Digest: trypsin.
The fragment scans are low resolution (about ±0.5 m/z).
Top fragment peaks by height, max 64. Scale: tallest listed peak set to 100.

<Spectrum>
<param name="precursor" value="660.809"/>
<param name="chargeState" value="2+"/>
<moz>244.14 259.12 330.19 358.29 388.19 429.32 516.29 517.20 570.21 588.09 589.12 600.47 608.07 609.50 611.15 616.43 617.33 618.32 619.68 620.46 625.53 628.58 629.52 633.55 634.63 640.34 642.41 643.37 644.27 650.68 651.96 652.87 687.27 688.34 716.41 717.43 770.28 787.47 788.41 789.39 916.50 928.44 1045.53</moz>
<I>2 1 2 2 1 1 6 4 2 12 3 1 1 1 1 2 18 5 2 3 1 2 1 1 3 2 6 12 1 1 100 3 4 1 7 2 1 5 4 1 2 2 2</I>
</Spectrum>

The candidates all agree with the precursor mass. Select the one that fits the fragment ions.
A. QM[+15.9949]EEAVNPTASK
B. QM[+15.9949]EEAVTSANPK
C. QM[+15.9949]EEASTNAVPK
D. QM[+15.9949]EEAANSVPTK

Option B. In terms of matched b and y ions, the counts are 6 for A, 9 for B, 7 for C and 5 for D.

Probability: 99%
Peak labels: y2 = 244.14, b5-NH3 or y11-H2O++ = 588.09, y6 = 617.33, y6 isotope = 618.32, p-H2O++ = 651.96, b6-NH3 = 687.27, b6-NH3 isotope = 688.34, y7 = 716.41, y7 isotope = 717.43, y8 = 787.47, y9 = 916.50, y10 = 1045.53